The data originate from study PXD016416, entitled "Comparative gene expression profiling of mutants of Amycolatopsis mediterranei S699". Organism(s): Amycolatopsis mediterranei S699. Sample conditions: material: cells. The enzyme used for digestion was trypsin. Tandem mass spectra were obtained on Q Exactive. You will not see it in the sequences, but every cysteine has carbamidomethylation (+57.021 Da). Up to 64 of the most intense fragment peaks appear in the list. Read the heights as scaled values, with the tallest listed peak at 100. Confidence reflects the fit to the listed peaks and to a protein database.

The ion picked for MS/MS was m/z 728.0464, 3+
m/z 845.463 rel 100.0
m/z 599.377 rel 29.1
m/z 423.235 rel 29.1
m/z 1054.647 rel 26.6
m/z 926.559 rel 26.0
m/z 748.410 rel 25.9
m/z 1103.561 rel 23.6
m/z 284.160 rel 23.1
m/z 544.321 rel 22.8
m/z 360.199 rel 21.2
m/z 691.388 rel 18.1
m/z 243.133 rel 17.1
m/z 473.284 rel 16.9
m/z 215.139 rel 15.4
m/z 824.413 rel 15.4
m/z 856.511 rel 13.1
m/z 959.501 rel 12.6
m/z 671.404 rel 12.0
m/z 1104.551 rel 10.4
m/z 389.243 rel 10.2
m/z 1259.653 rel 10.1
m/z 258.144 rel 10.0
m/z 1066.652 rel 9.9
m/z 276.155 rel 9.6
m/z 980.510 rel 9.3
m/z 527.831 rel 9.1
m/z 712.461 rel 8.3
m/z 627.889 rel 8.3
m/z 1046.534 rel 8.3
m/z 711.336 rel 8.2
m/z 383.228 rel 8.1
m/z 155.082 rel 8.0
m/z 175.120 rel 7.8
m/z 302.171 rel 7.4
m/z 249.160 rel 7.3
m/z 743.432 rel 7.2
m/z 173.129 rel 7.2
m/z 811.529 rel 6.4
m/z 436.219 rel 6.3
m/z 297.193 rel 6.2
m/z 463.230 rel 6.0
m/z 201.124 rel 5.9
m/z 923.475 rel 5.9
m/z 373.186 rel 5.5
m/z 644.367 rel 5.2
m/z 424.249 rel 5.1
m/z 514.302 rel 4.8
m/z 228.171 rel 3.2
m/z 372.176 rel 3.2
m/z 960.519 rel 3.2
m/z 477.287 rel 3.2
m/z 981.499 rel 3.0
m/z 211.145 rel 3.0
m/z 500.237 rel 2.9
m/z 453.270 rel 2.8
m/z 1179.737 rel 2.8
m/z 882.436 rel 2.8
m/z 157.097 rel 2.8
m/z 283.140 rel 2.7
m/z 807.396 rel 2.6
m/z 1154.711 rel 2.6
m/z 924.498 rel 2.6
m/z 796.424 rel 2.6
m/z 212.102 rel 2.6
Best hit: IEEQGPGIVGVGSNPGFAIGQR (almost certain)
PTMs: none; Explained intensity: 56%; Protein: Beta-lactamase-like protein (RAM_41580, A0A9R0UDG3); Residues: 54-75; Species: Amycolatopsis mediterranei; Observed mass: 2181.117 Da
Peak identities:
m/z 845.463 rel 100.0 ann y8
m/z 599.377 rel 29.1 ann ?
m/z 423.235 rel 29.1 ann y8 2+
m/z 1054.647 rel 26.6 ann ?
m/z 926.559 rel 26.0 ann ?
m/z 748.410 rel 25.9 ann y7
m/z 1103.561 rel 23.6 ann y11
m/z 284.160 rel 23.1 ann ?
m/z 544.321 rel 22.8 ann y5
m/z 360.199 rel 21.2 ann y3
m/z 691.388 rel 18.1 ann y6
m/z 243.133 rel 17.1 ann b2
m/z 473.284 rel 16.9 ann y4
m/z 215.139 rel 15.4 ann a2
m/z 824.413 rel 15.4 ann b8
m/z 856.511 rel 13.1 ann ?
m/z 959.501 rel 12.6 ann y9
m/z 671.404 rel 12.0 ann ?
m/z 1104.551 rel 10.4 ann ?
m/z 389.243 rel 10.2 ann ?
m/z 1259.653 rel 10.1 ann y13
m/z 258.144 rel 10.0 ann ?
m/z 1066.652 rel 9.9 ann ?
m/z 276.155 rel 9.6 ann ?
m/z 980.510 rel 9.3 ann b10
m/z 527.831 rel 9.1 ann ?
m/z 712.461 rel 8.3 ann ?
m/z 627.889 rel 8.3 ann ?
m/z 1046.534 rel 8.3 ann y10
m/z 711.336 rel 8.2 ann b7
m/z 383.228 rel 8.1 ann ?
m/z 155.082 rel 8.0 ann int(GP)
m/z 175.120 rel 7.8 ann y1
m/z 302.171 rel 7.4 ann ?
m/z 249.160 rel 7.3 ann ?
m/z 743.432 rel 7.2 ann ?
m/z 173.129 rel 7.2 ann ?
m/z 811.529 rel 6.4 ann ?
m/z 436.219 rel 6.3 ann ?
m/z 297.193 rel 6.2 ann ?
m/z 463.230 rel 6.0 ann ?
m/z 201.124 rel 5.9 ann ?
m/z 923.475 rel 5.9 ann b9
m/z 373.186 rel 5.5 ann int(PGFA)
m/z 644.367 rel 5.2 ann ?
m/z 424.249 rel 5.1 ann ?
m/z 514.302 rel 4.8 ann ?
m/z 228.171 rel 3.2 ann ?
m/z 372.176 rel 3.2 ann b3
m/z 960.519 rel 3.2 ann ?
m/z 477.287 rel 3.2 ann ?
m/z 981.499 rel 3.0 ann ?
m/z 211.145 rel 3.0 ann ?
m/z 500.237 rel 2.9 ann b4
m/z 453.270 rel 2.8 ann ?
m/z 1179.737 rel 2.8 ann ?
m/z 882.436 rel 2.8 ann ?
m/z 157.097 rel 2.8 ann int(VG)
m/z 283.140 rel 2.7 ann int(QGP)
m/z 807.396 rel 2.6 ann b8-NH3
m/z 1154.711 rel 2.6 ann ?
m/z 924.498 rel 2.6 ann ?
m/z 796.424 rel 2.6 ann a8
m/z 212.102 rel 2.6 ann int(NP)
Probable co-eluting peptide: ISTVKDVLPLLEK, charge 2, m/z 727.94; its peaks: b2 201.124, y2 276.155, b3 302.171, y3 389.243, y5 599.377, y6 712.461, b7 743.432, y7 811.529, b8 856.511, y8 926.559, y9 1054.647, b10 1066.652, b11 1179.737